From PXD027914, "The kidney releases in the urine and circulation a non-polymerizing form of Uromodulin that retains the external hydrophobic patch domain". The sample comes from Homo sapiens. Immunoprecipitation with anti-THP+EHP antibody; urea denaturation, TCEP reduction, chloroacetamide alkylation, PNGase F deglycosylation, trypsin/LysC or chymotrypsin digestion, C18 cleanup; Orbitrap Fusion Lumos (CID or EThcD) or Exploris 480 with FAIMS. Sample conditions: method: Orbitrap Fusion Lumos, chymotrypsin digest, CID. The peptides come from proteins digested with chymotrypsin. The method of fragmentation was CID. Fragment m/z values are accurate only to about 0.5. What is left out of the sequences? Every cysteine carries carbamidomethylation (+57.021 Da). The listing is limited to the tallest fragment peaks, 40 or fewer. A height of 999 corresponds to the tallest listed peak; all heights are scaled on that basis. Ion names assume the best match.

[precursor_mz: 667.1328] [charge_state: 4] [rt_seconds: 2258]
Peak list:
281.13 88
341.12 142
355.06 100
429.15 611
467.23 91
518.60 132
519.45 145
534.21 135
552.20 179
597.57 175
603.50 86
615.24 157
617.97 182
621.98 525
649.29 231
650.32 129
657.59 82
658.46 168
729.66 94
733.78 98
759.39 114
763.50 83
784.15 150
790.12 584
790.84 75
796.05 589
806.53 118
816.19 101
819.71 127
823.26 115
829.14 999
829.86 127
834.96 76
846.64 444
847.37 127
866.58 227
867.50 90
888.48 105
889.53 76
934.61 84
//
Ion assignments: b23+++ at 829.14, b22+++ at 796.05, y21+++ at 790.12, y23+++ at 846.64, y15++ at 866.58, b10++ at 518.60, b8 at 806.53, y13++ at 759.39, y7 at 888.48, y14++ at 816.19, b5 at 467.23, y2 at 281.13, b9 at 934.61
Shortlist:
* KGLPAPIEKTISKTKGQPREPQVY, probability 90%
Modified residues: none | Molecular formula: C120H201N33O35 | Cleavages seen: 10 of 23 | Observed mass: 2664.502 Da | Peptide ends: one end was not made by the enzyme